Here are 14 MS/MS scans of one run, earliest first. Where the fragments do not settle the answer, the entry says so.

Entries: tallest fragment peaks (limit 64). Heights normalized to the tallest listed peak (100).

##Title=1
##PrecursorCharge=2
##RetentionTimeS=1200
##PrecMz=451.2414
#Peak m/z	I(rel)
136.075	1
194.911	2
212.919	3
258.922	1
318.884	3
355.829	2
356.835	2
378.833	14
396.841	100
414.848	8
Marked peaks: nothing assigned
Sequences that fit: {"TELGWAPK": "60%"}

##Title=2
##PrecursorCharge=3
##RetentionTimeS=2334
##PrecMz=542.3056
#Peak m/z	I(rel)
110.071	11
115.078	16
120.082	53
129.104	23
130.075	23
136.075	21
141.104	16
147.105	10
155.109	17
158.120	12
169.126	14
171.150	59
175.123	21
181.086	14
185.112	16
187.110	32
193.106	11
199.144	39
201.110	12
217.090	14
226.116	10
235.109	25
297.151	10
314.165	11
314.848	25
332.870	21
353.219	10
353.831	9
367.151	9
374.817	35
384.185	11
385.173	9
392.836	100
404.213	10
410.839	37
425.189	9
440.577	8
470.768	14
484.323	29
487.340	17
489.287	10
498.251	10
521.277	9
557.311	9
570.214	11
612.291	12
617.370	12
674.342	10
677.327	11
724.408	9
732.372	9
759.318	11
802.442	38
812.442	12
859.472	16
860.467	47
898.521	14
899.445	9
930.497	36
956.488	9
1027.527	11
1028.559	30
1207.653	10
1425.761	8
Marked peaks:
y4: 487.340
y7: 802.442
y8: 859.472
y9: 930.497
b2: 199.144
y1-18: 129.104
a2: 171.150
Sequences that fit: {"VVALSAGPAGGEEALRK": "90%"}
Calculated monoisotopic mass: 1623.8944 Da
Mass error: +0.3 ppm
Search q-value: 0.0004
Order not shown by the fragments: A3-P8, G11-E13, A14-K17

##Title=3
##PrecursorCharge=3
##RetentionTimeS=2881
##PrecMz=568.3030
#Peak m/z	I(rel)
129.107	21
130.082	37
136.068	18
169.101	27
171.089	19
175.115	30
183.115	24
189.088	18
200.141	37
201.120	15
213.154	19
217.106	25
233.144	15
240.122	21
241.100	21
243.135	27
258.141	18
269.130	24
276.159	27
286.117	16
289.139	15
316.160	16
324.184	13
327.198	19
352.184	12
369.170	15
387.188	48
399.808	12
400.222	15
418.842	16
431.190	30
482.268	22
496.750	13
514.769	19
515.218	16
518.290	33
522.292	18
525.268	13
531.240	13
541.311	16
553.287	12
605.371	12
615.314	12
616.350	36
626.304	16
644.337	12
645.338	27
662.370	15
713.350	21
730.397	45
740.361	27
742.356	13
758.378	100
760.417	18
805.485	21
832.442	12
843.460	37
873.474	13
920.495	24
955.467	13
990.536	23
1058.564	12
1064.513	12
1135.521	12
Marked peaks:
y2: 276.159
y4: 518.290
y7: 832.442
b6: 644.337
b7: 758.378
y2-18: 258.141
y3-18: 387.188
b4-18: 482.268
b7-18: 740.361
Sequences that fit: {"ERITSGNLSQVIEEK": "90%"}
Calculated monoisotopic mass: 1701.8897 Da
Mass error: -1.5 ppm
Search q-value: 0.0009
Order not shown by the fragments: E1-G6, S9-V11, I12-E13, E14-K15

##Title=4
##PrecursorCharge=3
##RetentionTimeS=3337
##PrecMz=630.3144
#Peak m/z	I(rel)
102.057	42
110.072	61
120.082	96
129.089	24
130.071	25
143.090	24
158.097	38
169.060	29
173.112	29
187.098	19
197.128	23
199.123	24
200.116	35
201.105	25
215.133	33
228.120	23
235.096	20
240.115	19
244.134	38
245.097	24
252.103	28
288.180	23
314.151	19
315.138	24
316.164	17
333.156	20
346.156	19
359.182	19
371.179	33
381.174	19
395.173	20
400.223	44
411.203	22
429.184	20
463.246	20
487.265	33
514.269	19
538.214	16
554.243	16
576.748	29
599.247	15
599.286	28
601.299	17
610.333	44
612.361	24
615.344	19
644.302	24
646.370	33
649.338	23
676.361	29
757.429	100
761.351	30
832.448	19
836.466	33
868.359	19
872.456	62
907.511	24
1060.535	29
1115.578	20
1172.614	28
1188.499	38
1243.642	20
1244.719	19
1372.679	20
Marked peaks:
y7: 757.429
y8: 872.456
y10: 1115.578
y12: 1243.642
y13: 1372.679
b3: 333.156
imm(F): 120.082
Sequences that fit: {"FNAAIEAGDKDAAQAQLR": "90%"}
Calculated monoisotopic mass: 1887.9439 Da
Mass error: -11.9 ppm
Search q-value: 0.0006
Order not shown by the fragments: F1-A3, A4-I5, A7-G8, D9-K10, A12-R18

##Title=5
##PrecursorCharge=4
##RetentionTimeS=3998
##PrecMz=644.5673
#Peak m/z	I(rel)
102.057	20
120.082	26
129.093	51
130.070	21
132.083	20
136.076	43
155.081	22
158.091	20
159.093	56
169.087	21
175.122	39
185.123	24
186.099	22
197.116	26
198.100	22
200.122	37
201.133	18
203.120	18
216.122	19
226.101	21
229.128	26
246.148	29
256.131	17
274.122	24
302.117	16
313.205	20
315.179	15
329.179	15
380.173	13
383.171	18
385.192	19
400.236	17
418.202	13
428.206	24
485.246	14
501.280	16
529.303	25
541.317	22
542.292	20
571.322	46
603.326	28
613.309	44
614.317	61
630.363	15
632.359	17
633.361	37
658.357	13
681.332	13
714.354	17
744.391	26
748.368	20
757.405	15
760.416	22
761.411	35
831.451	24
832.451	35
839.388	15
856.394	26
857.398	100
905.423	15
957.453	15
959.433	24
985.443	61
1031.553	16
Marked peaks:
y1: 175.122
y5: 571.322
y6: 757.405
y15^2: 959.433
b3: 315.179
b3^2: 158.091
b5: 529.303
b6: 658.357
y4-17^2: 229.128
a6: 630.363
imm(W): 159.093
Sequences that fit: {"RGTLTENQQTMWDEKWPELGR": "90%"}
Calculated monoisotopic mass: 2574.2285 Da
Mass error: +4.5 ppm
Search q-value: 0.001
Order not shown by the fragments: R1-T3, L4-T5, N7-K15, P17-G20
Further peaks fit a co-eluting peptide: GRNLGDAGDELAQSWIAR (3+, m/z 643.66): b6 613.309, y6 760.416, y7 831.451, b9 856.394, b10 985.443

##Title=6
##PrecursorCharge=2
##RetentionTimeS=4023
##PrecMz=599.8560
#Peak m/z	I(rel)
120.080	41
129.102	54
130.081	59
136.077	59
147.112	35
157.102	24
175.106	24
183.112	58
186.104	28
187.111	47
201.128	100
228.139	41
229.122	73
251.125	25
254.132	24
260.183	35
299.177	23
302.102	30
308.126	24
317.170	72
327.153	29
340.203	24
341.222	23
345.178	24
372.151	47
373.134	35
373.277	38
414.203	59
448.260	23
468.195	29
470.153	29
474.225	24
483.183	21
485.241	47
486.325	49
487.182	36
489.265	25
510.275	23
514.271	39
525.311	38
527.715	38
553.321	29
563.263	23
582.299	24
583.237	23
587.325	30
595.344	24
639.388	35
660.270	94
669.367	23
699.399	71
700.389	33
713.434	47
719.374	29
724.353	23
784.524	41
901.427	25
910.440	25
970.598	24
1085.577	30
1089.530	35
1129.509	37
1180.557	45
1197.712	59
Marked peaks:
y1: 147.112
y3: 373.277
y7: 784.524
y9: 970.598
b2: 229.122
y1-18: 129.102
b6-17: 583.237
Sequences that fit: {"IDADANIILIK": "90%"}
Calculated monoisotopic mass: 1197.6969 Da
Mass error: +0.5 ppm
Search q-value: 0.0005
Order not shown by the fragments: I1-D2, A3-D4, A5-I8

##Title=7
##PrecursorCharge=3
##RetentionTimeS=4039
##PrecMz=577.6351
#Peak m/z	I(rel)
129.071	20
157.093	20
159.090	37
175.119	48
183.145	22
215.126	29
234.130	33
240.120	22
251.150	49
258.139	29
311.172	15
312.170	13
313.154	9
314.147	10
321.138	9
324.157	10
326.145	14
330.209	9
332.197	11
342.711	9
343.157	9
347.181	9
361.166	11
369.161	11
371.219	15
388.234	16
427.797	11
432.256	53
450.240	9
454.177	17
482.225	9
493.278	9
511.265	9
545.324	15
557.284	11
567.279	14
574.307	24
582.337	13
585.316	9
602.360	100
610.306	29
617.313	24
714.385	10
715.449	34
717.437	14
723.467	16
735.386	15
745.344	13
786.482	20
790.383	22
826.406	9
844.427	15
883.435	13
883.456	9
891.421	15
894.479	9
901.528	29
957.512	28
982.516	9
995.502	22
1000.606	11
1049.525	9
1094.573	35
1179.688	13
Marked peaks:
y1: 175.119
y4: 432.256
y6: 602.360
y7: 715.449
y8: 786.482
Sequences that fit: {"GELSSEQVDALGLSAVR": "90%"}
Calculated monoisotopic mass: 1729.8846 Da
Mass error: -0.7 ppm
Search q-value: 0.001
Order not shown by the fragments: G1-D9, G12-L13, S14-V16
Further peaks fit a co-eluting peptide: LHQPYRAEVLPITSEWVNR (4+, m/z 577.81): b2 251.150, y3 388.234, y4 574.307, y6 790.383, b8 995.502, b9 1094.573

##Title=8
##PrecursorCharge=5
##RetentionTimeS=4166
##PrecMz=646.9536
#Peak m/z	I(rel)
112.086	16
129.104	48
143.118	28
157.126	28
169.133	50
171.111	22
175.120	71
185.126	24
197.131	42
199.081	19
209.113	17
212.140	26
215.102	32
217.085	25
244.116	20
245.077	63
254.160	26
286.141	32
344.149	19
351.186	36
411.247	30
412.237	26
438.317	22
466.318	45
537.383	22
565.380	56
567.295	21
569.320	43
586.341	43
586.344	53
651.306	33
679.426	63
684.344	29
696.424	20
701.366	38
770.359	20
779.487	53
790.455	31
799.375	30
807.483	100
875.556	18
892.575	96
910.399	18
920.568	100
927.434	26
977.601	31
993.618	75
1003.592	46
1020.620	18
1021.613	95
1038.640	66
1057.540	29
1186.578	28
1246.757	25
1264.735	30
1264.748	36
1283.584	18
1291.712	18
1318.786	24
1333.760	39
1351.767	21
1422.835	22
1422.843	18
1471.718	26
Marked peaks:
y1: 175.120
y5: 586.341
y6: 701.366
y6^2: 351.186
y9: 1057.540
y10: 1186.578
y11^2: 651.306
y13: 1471.718
b2: 254.160
b4: 466.318
b5: 565.380
b6: 679.426
b7: 807.483
b8: 920.568
b9: 1021.613
b11: 1264.735
b12: 1351.767
y3-17: 411.247
y5-17: 569.320
y6-17: 684.344
y7-17: 799.375
y8-17: 927.434
y11-18: 1283.584
b7-17: 790.455
b9-18: 1003.592
b12-18: 1333.760
a4: 438.317
a5: 537.383
a7: 779.487
a8: 892.575
a9: 993.618
int(AV-28): 143.118
int(AV): 171.111
int(VD): 215.102
int(DE): 245.077
int(AVD): 286.141
imm(R-17): 112.086
Sequences that fit: {"RPIVVNQITKDSVPVLAVDEIQDDGTPRR": "99%"}
Calculated monoisotopic mass: 3229.7419 Da
Mass error: -3.2 ppm
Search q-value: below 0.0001
Order not shown by the fragments: R1-P2, I3-V4, K10-D11, V13-L16, A17-V18, I21-D23, G25-R28

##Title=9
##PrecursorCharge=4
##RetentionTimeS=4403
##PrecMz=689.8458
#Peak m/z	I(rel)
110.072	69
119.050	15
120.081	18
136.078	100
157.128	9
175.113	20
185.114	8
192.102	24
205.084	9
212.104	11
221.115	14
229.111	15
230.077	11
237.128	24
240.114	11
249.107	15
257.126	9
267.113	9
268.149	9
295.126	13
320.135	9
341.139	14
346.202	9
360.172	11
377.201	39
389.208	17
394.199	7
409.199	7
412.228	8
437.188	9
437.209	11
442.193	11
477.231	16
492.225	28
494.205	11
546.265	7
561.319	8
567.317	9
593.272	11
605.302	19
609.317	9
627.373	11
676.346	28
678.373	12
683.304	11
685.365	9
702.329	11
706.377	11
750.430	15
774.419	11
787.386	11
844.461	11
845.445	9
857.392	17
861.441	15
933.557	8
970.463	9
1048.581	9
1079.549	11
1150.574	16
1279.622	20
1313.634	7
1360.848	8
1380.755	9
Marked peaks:
y3: 377.201
y4: 492.225
y5: 605.302
y6: 676.346
y8: 861.441
y10: 1079.549
y11: 1150.574
y12: 1279.622
b9: 857.392
b10: 970.463
y3-17: 360.172
y7-17: 787.386
y7-17^2: 394.199
b10-17^2: 477.231
int(GQA): 257.126
imm(H): 110.072
imm(F): 120.081
imm(Y): 136.078
Sequences that fit: {"YTNGGAHGVLVTAVHEAAFGQALDMAR": "90%"}
Calculated monoisotopic mass: 2755.3500 Da
Mass error: +1.5 ppm
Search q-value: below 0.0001
Order not shown by the fragments: Y1-V9, V11-H15, A18-F19, G20-Q21, M25-R27

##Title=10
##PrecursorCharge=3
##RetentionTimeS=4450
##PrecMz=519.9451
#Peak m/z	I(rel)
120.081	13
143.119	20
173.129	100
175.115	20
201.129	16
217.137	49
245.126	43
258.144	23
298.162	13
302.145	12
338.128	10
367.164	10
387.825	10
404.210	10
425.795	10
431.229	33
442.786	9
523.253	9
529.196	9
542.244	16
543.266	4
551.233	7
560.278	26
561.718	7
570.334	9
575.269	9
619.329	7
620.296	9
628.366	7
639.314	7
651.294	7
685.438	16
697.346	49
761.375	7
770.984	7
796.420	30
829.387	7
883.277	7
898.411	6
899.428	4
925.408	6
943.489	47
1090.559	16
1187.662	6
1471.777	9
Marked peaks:
y4: 431.229
y5: 560.278
y6: 697.346
y7: 796.420
y8: 943.489
y9: 1090.559
b2: 201.129
b3: 258.144
y5-17: 543.266
a2: 173.129
imm(F): 120.081
Sequences that fit: {"SLGLPFFVHEANAR": "99%"}
Calculated monoisotopic mass: 1556.8100 Da
Mass error: +2.2 ppm
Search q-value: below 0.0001
Order not shown by the fragments: S1-L2, L4-P5, A11-R14

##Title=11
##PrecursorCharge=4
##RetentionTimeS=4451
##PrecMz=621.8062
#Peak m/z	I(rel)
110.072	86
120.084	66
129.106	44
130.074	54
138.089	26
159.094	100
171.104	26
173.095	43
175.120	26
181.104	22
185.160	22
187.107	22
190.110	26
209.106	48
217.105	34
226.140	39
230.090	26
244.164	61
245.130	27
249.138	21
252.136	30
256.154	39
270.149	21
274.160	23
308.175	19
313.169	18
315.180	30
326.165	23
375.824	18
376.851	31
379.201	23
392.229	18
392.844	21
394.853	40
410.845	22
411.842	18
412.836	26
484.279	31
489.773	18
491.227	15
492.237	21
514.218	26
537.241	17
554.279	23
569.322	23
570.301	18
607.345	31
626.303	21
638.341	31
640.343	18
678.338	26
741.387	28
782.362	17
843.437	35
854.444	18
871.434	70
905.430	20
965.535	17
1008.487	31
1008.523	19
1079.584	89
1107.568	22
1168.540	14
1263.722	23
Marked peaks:
y2: 244.164
y6: 678.338
b5: 570.301
b8: 871.434
b9: 1008.487
b10: 1107.568
b10^2: 554.279
a8: 843.437
imm(H): 110.072
imm(F): 120.084
imm(W): 159.094
Sequences that fit: {"DNLARPGFHVPTAEDWSEFAPK": "90%"}
Calculated monoisotopic mass: 2483.1870 Da
Mass error: +3.5 ppm
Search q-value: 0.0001
Order not shown by the fragments: D1-R5, P6-F8, P11-W16, S17-A20, P21-K22

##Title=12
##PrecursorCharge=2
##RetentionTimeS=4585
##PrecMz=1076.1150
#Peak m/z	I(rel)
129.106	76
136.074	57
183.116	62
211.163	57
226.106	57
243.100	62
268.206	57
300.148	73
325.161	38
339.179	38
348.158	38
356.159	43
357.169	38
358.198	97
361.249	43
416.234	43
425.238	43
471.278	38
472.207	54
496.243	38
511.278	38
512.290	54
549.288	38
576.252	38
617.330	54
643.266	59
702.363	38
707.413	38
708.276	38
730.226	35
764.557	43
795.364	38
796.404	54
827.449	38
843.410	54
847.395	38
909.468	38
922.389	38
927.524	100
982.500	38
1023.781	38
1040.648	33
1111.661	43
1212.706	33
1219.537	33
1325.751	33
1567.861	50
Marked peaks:
y8: 927.524
y10: 1111.661
y11: 1212.706
b13: 1325.751
Sequences that fit: {"LINGAIEDLTAITGQKPQLR": "60%"}

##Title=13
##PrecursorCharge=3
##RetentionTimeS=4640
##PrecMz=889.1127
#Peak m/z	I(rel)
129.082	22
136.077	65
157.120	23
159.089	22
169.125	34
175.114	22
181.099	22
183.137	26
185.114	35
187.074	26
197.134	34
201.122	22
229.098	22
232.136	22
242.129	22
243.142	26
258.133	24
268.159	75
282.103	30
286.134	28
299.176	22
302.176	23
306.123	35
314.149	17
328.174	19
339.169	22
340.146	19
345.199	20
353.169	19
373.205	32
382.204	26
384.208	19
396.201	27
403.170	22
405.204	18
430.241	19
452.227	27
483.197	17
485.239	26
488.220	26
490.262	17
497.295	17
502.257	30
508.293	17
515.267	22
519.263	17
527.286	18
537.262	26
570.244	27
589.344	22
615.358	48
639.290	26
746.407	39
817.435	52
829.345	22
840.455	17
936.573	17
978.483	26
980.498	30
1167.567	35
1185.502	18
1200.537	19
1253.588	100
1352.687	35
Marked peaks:
y2: 232.136
y6: 615.358
y7: 746.407
y8: 817.435
y9: 980.498
y12: 1253.588
y13: 1352.687
y5-17: 485.239
imm(Y): 136.077
Sequences that fit: {"IADTSPVPVAAYQVSGEYAMIQAAGR": "90%"}
Calculated monoisotopic mass: 2664.3218 Da
Mass error: -2.1 ppm
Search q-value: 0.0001
Order not shown by the fragments: I1-Q13, S15-E17, I21-A24, G25-R26

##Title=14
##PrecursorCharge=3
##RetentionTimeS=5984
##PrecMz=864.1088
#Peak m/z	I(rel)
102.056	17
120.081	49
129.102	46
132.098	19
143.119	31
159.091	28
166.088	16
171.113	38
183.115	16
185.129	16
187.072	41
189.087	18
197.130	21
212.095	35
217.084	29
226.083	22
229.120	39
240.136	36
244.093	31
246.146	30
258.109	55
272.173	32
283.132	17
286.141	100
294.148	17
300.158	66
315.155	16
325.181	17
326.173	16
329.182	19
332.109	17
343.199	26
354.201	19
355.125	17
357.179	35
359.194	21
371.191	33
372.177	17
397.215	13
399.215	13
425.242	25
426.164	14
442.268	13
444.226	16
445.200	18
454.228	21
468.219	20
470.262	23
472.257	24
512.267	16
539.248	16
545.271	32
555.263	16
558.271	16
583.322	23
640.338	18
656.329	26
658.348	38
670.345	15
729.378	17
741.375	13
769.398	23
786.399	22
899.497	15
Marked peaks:
y2: 246.146
b2: 171.113
b3: 286.141
b4: 357.179
b5: 470.262
b7: 656.329
b8: 769.398
y2-17: 229.120
y4-17: 445.200
y5-17: 558.271
a2: 143.119
a4: 329.182
a5: 442.268
int(ADA): 258.109
int(DAL): 300.158
int(GALT): 343.199
int(TEK): 359.194
int(ADAL): 371.191
int(EKW): 444.226
int(TEKW): 545.271
imm(E): 102.056
imm(F): 120.081
imm(W): 159.091
Sequences that fit: {"VADALGELFANEGALTEKWISENL": "90%"}
Calculated monoisotopic mass: 2589.2962 Da
Mass error: +3.2 ppm
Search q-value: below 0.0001
Order not shown by the fragments: V1-A2, G6-E7, F9-E22, N23-L24

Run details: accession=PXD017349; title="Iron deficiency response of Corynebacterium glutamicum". Species of origin: Corynebacterium glutamicum ATCC 13032. Recorded for this sample: strain: ATCC 13032; genotype: wild type; material: cells; medium: glucose minimal medium; time: late exponential phase; treatment: regular iron; dose: 36 µM iron. Protease: trypsin. The mass spectrometer was TripleTOF 6600.